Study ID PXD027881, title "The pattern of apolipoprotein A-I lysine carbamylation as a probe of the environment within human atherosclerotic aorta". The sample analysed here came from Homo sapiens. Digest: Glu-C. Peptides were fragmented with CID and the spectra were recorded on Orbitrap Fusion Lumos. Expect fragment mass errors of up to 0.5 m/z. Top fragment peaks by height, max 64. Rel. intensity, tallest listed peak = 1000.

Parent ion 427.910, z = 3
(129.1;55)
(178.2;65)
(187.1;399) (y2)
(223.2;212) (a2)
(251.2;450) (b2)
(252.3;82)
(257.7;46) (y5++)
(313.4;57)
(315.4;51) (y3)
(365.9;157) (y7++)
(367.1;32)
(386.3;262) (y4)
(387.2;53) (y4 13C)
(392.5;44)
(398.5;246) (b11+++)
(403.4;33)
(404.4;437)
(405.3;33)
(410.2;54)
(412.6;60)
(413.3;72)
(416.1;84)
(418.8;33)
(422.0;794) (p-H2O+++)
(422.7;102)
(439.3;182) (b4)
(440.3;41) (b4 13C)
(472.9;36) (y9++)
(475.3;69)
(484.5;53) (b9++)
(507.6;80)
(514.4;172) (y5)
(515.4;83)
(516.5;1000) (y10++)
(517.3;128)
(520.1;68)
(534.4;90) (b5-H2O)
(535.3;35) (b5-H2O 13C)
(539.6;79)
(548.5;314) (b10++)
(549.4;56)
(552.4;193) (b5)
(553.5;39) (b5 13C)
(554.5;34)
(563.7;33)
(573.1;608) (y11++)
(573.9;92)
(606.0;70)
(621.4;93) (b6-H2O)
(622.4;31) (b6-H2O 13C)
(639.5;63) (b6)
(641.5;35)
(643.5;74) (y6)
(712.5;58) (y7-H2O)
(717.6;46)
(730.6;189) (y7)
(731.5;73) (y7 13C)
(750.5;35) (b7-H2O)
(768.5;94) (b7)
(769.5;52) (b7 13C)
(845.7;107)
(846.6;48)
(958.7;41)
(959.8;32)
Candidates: {"HLSTLSEKAKPA": "secure, 99%"}
Modifications: none
Elemental formula: C56H96N16O18
Explained intensity: 73%
Cleavages seen: 11 of 11
Protein: Apolipoprotein A-I (APOA1, P02647)
Protein's organism: Homo sapiens